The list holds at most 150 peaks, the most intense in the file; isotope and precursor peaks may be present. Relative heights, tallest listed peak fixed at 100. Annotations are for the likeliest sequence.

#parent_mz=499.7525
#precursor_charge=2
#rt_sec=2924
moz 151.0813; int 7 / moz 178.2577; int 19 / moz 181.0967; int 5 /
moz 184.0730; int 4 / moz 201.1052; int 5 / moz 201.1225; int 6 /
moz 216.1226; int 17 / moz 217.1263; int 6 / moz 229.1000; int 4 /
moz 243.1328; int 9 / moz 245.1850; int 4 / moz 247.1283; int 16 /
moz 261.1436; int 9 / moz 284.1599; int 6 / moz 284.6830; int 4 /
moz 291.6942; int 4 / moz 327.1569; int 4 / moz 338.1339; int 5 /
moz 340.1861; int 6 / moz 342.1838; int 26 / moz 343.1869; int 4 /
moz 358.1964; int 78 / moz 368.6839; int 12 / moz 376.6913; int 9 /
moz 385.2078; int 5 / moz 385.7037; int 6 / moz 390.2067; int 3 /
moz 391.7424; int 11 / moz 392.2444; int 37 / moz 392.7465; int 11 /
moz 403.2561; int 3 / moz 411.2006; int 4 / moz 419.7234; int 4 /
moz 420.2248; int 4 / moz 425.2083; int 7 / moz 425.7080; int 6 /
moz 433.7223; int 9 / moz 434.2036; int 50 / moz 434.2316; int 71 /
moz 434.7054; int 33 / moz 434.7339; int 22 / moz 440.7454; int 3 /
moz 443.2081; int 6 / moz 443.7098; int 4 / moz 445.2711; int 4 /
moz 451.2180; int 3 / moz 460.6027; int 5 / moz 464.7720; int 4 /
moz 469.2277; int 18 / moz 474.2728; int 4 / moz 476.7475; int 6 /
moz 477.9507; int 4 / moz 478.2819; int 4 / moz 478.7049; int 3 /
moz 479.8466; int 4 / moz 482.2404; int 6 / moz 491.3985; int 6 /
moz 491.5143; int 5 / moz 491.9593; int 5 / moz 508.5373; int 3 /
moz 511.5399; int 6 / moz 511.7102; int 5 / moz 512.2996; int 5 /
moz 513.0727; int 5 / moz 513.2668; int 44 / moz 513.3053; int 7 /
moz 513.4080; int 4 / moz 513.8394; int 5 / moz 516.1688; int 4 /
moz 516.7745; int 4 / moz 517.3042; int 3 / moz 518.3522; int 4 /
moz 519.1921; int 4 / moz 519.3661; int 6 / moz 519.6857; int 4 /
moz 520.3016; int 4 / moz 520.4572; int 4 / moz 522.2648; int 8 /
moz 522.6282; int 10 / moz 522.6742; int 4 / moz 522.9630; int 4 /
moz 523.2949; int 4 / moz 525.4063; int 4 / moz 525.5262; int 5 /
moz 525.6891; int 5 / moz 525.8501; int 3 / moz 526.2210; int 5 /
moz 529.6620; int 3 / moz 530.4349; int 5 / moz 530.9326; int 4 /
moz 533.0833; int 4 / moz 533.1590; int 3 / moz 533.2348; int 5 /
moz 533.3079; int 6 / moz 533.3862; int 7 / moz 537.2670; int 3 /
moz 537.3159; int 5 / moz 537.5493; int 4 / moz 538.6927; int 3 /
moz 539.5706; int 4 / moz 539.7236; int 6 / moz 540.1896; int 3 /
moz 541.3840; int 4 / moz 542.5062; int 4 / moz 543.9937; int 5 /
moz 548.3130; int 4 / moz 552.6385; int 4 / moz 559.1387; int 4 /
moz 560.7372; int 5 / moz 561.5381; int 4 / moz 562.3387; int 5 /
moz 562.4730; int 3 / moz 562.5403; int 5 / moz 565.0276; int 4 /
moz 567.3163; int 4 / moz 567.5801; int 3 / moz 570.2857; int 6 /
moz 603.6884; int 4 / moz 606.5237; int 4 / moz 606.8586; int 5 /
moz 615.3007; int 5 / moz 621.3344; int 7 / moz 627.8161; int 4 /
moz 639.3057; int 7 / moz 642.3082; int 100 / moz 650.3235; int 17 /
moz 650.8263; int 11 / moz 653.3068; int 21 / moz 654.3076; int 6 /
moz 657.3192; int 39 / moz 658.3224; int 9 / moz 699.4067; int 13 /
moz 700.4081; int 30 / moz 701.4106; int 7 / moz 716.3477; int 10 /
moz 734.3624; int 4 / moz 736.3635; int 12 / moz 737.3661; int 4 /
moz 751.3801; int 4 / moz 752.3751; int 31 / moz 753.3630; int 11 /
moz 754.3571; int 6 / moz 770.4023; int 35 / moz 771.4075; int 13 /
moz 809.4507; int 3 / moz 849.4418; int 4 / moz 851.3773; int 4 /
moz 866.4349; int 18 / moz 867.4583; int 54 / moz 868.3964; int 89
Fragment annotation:
- y(2), 247.1283
- y(5), 570.2857
- y(6), 657.3192
- y(7), 770.4023
- y(7)^2, 385.7037
- y(8), 867.4583
- y(8)^2, 434.2316
- b(2), 229.1000
- b(3), 342.1838
- b(6), 653.3068
- b(6)^2, 327.1569
- b(7), 752.3751
- b(7)^2, 376.6913
- b(8)^2, 434.2036
- y(6)-H2O, 639.3057
- y(8)-H2O, 849.4418
- b(4)-H2O, 411.2006
- b(7)-H2O, 734.3624
- a(2), 201.1052
- int. PISSH, 522.2648
- int. PISSHV, 621.3344
- b(3)+i, 343.1869
- b(8)^2+i, 434.7054
- y(8)^2+i, 434.7339
- b(6)+i, 654.3076
- y(6)+i, 658.3224
- y(7)+i, 771.4075
Candidates:
1) MPISSHVDL (99%)
Calculated monoisotopic mass: 997.4903 Da; Mass error: +0.2 ppm; Matched intensity: 32%; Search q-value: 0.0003; Protein match: ATPase family gene 2 protein homolog B (AFG2B, Q9BVQ7); Location: 385-393; Protein's organism: Homo sapiens; Stretches of unproven order: S5-H6
Probable second peptide in the scan: SPVTQEPEL, 2+, precursor 500.25. Ions: y(2) 261.1436, b(3) 284.1599, y(3) 358.1964, b(4) 385.2078, b(5) 513.2668, y(5) 615.3007, b(6) 642.3082, y(6) 716.3477

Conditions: Organism of origin: Homo sapiens. Sample details: material: brain tumor tissue; clinical group: medulloblastoma; extract: HLA class I immunoprecipitation (W6/32). The peptides went into the measurement without being digested by a protease. Spectra were acquired by CID fragmentation; the instrument was Orbitrap Fusion Lumos.